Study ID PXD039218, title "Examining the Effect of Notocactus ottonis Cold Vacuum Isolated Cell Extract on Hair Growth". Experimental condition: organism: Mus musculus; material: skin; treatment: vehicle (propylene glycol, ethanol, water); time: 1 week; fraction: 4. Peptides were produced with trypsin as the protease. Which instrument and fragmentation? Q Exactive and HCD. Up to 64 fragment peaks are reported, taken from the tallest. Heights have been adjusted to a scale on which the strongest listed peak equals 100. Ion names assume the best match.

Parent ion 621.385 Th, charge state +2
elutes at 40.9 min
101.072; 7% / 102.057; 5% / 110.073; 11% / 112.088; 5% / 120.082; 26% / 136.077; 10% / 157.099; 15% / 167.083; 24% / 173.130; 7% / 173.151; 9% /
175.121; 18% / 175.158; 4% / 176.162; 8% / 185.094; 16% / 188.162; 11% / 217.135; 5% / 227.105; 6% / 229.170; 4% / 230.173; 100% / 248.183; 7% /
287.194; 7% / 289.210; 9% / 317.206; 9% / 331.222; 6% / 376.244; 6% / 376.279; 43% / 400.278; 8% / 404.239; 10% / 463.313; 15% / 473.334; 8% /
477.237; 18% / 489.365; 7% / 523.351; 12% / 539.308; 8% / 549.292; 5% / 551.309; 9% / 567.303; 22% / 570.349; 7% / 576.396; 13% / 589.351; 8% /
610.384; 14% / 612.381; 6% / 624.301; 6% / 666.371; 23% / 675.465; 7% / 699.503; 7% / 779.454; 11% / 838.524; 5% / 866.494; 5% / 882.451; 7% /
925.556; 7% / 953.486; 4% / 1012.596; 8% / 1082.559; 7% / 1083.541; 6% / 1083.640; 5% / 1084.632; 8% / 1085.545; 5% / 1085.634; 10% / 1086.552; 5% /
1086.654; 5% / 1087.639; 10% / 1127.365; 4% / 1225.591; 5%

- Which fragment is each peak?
  * 230.173 = whole tag
* 376.279 = y1
* 666.371 = b4
* 567.303 = b3
* 463.313 = y2
* 576.396 = y3
* 779.454 = b5
* 404.239 = b2
* 136.077 = imm(Y)
* 317.206 = b1
* 289.210 = a1
* 539.308 = a3
* 675.465 = y4
* 925.556 = y6
* 612.381 = precursor-H2O^2
* 376.244 = a2
* 838.524 = y5
* 549.292 = b3-H2O
* 866.494 = b6

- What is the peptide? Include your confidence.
  [+229.1629]-SSYVLSK[+229.1629]
Conf.: 0.99

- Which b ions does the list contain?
  b1, b2, b3, b4, b5 and b6.

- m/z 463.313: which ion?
  m/z 463.313 corresponds to y2, i.e. the last 2 residues (SK), charge 1+.

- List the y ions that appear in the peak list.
  y1, y2, y3, y4, y5 and y6.

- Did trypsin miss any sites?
  No missed cleavages.